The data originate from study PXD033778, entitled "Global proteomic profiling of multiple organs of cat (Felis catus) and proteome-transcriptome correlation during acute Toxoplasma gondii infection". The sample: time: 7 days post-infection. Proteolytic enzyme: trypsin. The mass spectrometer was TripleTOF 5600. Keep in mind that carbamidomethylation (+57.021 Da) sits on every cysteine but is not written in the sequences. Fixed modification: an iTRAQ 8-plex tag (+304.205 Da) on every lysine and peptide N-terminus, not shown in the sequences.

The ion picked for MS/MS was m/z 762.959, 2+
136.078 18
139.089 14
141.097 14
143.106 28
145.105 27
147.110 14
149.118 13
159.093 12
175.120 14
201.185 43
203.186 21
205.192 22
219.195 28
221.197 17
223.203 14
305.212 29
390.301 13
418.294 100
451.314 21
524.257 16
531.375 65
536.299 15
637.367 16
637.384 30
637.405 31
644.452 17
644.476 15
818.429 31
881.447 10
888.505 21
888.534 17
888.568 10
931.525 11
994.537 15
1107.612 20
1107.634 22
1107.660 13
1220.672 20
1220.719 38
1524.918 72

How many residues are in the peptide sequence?
7 amino acid residues.

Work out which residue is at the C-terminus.
Lysine [K].

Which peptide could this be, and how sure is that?
ILIEDWK (high)

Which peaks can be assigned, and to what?
m/z 451.314: y1
m/z 637.405: y2
m/z 994.537: y5
m/z 1107.634: y6
m/z 418.294: b1
m/z 531.375: b2
m/z 644.476: b3
m/z 888.534: b5
m/z 390.301: a1
m/z 1524.918: precursor
m/z 159.093: imm. W
m/z 305.212: tag ion

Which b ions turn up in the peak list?
b1, b2, b3 and b5.

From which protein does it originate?
Glucosidase 2 subunit beta (PRKCSH, A0ABI7ZR54), residues 142 to 148.

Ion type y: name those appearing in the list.
y1, y2, y5 and y6.

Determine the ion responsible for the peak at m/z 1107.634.
The signal at m/z 1107.634 is annotated y6: the last 6 residues (LIEDWK), charge 1+.